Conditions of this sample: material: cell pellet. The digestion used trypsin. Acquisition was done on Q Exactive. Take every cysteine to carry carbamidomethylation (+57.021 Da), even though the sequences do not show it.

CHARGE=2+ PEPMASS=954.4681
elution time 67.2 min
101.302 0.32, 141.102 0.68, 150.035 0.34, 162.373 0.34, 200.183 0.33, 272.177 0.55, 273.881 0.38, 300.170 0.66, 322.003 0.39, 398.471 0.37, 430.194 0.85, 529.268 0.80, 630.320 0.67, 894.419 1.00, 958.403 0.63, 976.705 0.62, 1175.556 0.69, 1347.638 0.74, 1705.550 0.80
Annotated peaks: 430.194 y4; 529.268 y5 +V; 630.320 y6 +T; 894.419 y8 +TY; 300.170 b2 +LW; 272.177 a2
Assignment: LWCLGVEGVTYTVEN(-nh3)GK (35%); else another sequence or form (65%)
Measured neutral mass: 1906.922 Da